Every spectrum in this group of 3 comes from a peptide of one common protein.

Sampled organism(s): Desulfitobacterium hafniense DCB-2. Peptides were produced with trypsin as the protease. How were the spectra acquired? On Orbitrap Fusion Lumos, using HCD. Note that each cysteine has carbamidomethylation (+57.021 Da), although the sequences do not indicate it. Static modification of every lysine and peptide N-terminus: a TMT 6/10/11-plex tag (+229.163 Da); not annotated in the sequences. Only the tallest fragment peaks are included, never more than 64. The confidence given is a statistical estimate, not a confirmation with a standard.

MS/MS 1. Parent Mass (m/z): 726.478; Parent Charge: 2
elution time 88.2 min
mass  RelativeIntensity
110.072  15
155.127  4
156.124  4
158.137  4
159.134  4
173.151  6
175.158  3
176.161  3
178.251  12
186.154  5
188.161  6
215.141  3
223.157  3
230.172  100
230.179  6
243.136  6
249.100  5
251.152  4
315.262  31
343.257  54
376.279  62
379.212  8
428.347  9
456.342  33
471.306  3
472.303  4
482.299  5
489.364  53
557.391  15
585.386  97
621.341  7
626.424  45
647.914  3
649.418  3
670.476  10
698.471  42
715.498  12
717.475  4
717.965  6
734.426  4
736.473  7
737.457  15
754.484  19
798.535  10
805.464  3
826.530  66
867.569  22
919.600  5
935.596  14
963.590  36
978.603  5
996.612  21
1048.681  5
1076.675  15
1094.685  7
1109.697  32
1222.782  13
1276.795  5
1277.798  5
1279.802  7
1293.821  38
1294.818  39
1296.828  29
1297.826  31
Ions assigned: 376.279 -> y1 +K | 489.364 -> y2 +L | 626.424 -> y3 +H | 754.484 -> y4 +Q | 867.569 -> y5 +I | 996.612 -> y6 +E | 1109.697 -> y7 +L | 343.257 -> b1 +L | 456.342 -> b2 +L | 585.386 -> b3 +E | 698.471 -> b4 +I | 826.530 -> b5 +Q | 963.590 -> b6 +H | 482.299 -> b6++ | 1076.675 -> b7 +L | 736.473 -> y4-H2O | 737.457 -> y4-NH3 | 978.603 -> y6-H2O | 315.262 -> a1 | 428.347 -> a2 | 557.391 -> a3 | 670.476 -> a4 | 798.535 -> a5 | 935.596 -> a6 | 1048.681 -> a7 | 717.475 -> p-H2O++ | 717.965 -> p-NH3++ | 215.141 -> internal LE-CO | 223.157 -> internal HL-CO | 243.136 -> internal LE | 251.152 -> internal HL | 379.212 -> internal IQH | 110.072 -> immonium H | 230.172 -> intact tag
Top hit: LLEIQHLK - 0.99

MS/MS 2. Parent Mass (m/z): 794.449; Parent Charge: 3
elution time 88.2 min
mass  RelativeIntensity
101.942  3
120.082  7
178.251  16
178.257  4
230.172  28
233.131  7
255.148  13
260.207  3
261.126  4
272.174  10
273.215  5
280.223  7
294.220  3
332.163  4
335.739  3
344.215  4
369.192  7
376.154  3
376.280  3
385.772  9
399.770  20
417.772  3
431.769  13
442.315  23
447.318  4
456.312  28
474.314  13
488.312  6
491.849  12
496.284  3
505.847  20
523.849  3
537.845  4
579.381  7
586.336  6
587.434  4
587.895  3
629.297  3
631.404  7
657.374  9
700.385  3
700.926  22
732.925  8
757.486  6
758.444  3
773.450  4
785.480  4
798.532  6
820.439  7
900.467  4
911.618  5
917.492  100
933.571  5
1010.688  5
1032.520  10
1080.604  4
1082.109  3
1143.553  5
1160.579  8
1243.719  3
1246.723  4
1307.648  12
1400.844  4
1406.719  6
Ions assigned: 272.174 -> y2 +PR | 586.336 -> y5 +SLN | 657.374 -> y6 +A | 820.439 -> y7 +Y | 917.492 -> y8 +P | 1032.520 -> y9 +D | 1160.579 -> y10 +Q | 1307.648 -> y11 +F | 1406.719 -> y12 +V | 587.434 -> b1 +K | 294.220 -> b1++ | 431.769 -> b3++ +M[Oxidation]Q | 488.312 -> b4++ +I | 537.845 -> b5++ +V | 732.925 -> b8++ +FQD | 255.148 -> y2-NH3 | 369.192 -> y3-NH3 | 900.467 -> y8-NH3 | 1143.553 -> y10-NH3 | 798.532 -> b3-CH4SO | 911.618 -> b4-CH4SO | 1010.688 -> b5-CH4SO | 1400.844 -> b8-CH4SO | 233.131 -> internal PY-CO | 261.126 -> internal PY | 332.163 -> internal PYA | 376.154 -> internal DPY | 120.082 -> immonium F | 230.172 -> intact tag
Top hit: KM[Oxidation]QIVFQDPYASLNPR - 0.99

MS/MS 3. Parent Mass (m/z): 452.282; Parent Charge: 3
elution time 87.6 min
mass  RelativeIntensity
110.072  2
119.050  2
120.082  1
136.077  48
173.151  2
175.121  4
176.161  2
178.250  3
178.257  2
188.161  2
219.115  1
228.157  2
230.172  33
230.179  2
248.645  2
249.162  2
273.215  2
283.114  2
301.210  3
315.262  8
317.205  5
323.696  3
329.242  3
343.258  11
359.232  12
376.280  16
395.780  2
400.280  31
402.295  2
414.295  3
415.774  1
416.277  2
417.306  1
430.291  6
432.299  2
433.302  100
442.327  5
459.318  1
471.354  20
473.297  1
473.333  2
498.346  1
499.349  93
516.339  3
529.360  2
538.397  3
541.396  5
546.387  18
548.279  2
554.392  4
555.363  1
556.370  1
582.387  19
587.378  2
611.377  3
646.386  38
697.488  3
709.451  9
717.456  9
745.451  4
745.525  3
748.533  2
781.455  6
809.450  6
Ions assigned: 376.280 -> y1 +K | 433.302 -> y2 +G | 546.387 -> y3 +L | 709.451 -> y4 +Y | 343.258 -> b1 +I | 400.280 -> b2 +G | 499.349 -> b3 +V | 646.386 -> b4 +M[Oxidation] | 809.450 -> b5 +Y | 416.277 -> y2-NH3 | 529.360 -> y3-NH3 | 582.387 -> b4-CH4SO | 745.451 -> b5-CH4SO | 315.262 -> a1 | 471.354 -> a3 | 781.455 -> a5 | 136.077 -> immonium Y | 230.172 -> intact tag
Top hit: IGVM[Oxidation]YLGK - 0.99

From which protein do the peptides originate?
Oligopeptide/dipeptide ABC transporter, ATPase subunit (Dhaf_3017, B8FZX9).

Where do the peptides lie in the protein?
LLEIQHLK (7-14), KMQIVFQDPYASLNPR (92-107), IGVMYLGK (225-232).

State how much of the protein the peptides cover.
Coverage by residue: 32 of 326 (10%).